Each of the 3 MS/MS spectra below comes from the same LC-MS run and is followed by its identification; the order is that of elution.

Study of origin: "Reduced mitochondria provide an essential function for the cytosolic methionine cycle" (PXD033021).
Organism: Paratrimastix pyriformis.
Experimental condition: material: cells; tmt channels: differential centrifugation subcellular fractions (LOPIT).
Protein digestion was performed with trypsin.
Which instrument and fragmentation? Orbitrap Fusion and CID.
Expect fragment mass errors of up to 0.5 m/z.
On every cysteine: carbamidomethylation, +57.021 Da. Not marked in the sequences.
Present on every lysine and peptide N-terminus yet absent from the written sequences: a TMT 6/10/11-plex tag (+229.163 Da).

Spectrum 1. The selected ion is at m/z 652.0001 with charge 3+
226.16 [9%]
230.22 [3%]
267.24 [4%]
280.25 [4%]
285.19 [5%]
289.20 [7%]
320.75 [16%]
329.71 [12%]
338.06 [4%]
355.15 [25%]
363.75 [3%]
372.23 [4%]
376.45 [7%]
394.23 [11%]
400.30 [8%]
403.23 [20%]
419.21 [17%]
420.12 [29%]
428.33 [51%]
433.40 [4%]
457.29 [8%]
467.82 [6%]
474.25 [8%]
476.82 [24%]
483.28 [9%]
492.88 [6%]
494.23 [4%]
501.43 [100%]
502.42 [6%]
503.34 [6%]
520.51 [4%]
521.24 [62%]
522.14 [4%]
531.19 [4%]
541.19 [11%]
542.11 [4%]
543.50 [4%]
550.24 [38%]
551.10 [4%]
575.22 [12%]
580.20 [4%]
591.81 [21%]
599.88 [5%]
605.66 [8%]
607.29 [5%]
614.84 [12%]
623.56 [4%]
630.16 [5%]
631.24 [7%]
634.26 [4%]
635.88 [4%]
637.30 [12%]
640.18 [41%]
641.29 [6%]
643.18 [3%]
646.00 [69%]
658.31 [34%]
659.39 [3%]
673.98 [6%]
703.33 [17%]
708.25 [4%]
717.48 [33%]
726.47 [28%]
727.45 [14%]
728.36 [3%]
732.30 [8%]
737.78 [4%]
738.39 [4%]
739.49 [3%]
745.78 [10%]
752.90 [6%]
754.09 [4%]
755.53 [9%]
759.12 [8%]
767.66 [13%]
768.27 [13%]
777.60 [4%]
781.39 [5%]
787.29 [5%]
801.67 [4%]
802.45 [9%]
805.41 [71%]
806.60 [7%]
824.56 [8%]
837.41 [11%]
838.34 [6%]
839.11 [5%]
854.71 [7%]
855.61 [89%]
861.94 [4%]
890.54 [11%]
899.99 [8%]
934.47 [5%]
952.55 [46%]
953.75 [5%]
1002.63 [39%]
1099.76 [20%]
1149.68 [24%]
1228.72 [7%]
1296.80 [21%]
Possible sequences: {"GLTPQEFFFHTMGGR": "confident"}
Elemental formula: C87[13C]4H133N22[15N]O23S | Backbone bonds with an ion: 11 of 14 | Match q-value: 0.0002 | Order taken from the database: G1-L2, P4-Q5
Annotated peaks:
y3 +GGR	289.20
y5 +TM	521.24
y6 +H	658.31
y6^2	329.71
y7 +F	805.41
y8 +F	952.55
y8^2	476.82
y9^2 +F	550.24
y10 +E	1228.72
y10^2	614.84
b2 +GL	400.30
b3 +T	501.43
b5 +PQ	726.47
b6 +E	855.61
b6^2	428.33
b7 +F	1002.63
b8 +F	1149.68
b9 +F	1296.80
b10^2 +H	717.48
b11^2 +T	768.27
b14^2 +MGG	890.54
y5-H2O	503.34
y7-H2O^2	394.23
y8-H2O	934.47
b9-H2O^2	640.18
y7^2 or y4-NH3	403.23
prec-H2O^3	646.00
b3+i	502.42
y5+i	522.14
y6+i	659.39
y7+i	806.60
y8+i	953.75

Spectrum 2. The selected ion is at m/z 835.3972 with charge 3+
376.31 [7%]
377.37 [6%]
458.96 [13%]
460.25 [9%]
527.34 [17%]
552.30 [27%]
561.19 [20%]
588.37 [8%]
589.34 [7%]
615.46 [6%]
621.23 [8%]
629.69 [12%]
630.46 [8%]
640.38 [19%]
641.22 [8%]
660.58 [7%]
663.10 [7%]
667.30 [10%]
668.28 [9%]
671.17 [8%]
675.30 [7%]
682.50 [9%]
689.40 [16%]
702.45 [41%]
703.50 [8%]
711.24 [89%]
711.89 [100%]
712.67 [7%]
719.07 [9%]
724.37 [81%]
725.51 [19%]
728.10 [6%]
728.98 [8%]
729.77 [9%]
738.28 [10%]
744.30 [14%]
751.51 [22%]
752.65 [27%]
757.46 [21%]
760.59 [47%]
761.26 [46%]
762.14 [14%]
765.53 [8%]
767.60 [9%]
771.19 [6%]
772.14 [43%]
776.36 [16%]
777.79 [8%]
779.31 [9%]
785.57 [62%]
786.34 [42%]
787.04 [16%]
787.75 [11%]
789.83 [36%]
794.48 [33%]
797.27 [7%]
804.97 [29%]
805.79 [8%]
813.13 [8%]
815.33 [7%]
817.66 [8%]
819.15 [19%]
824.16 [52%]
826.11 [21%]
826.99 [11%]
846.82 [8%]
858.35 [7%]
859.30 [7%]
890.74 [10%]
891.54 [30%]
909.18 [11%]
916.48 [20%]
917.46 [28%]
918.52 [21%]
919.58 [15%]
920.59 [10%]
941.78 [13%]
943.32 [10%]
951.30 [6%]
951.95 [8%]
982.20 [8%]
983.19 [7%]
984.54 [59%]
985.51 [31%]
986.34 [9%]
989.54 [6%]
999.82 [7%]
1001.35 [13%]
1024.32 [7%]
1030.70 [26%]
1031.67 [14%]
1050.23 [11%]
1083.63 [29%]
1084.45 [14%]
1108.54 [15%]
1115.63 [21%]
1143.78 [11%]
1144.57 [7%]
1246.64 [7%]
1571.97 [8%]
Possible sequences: {"CGNPVTDGNNYVFLGDYVDR": "confident"}
Elemental formula: C106[13C]4H163N28[15N]O36S | Backbone bonds with an ion: 9 of 19 | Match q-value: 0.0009 | Order taken from the database: C1-N3, P4-V5, D7-N10, F13-L14, Y17-R20
Annotated peaks:
y4	552.30
y5 +D	667.30
y6 +G	724.37
y8 +FL	984.54
y9 +V	1083.63
y10 +Y	1246.64
y14^2	824.16
b3 +CGN	561.19
b5 +PV	757.46
b6 +T	858.35
b11^2	711.24
b12^2 +V	761.26
y12-H2O^2	728.98
b4-H2O	640.38
b11-H2O^2	702.45
b4-H2O+i	641.22
y6+i	725.51
y8+i	985.51
y9+i	1084.45

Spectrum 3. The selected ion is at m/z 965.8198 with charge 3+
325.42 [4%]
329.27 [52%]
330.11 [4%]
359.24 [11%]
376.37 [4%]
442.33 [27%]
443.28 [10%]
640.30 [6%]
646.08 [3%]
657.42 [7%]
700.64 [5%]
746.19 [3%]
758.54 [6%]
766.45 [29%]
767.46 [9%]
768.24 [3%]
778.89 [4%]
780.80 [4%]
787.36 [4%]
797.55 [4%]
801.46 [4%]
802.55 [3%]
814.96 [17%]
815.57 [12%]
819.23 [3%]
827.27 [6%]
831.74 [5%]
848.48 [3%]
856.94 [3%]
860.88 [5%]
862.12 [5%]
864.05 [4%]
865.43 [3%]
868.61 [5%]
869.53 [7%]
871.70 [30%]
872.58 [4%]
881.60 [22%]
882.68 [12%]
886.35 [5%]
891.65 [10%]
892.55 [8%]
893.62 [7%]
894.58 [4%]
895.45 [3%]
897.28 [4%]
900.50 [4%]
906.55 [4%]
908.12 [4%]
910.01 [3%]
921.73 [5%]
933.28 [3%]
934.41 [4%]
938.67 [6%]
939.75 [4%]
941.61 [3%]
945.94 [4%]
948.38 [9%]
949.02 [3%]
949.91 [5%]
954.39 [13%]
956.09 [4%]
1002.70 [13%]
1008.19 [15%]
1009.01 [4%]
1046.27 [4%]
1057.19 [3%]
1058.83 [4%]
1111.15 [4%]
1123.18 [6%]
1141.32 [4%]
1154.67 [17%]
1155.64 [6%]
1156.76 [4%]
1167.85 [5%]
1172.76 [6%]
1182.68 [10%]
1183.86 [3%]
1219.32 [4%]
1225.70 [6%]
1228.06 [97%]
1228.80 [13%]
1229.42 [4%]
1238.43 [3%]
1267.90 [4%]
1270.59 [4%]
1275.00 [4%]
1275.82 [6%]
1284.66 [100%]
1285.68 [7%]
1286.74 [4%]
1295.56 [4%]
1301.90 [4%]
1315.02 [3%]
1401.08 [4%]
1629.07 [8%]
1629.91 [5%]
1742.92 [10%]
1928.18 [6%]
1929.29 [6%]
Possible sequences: {"EPPDEANSLMSDILWSDPQVLPGR": "confident"}
Elemental formula: C124[13C]4H200N31[15N]O42S | Backbone bonds with an ion: 11 of 23 | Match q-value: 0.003 | Order taken from the database: P2-E5, N7-L9, M10-D12, W15-S16, P18-V20, P22-R24
Annotated peaks:
y3 +PGR	329.27
y4 +L	442.33
y7 +PQV	766.45
y8 +D	881.60
y10 +WS	1154.67
b1 +E	359.24
b5	797.55
b6 +A	868.61
b9 +NSL	1182.68
b12^2 +MSD	758.54
b13^2 +I	814.96
b14^2 +L	871.70
b16^2 +WS	1008.19
b20^2	1228.06
y4+i	443.28
y7+i	767.46
y8+i	882.68
y10+i	1155.64
b9+i	1183.86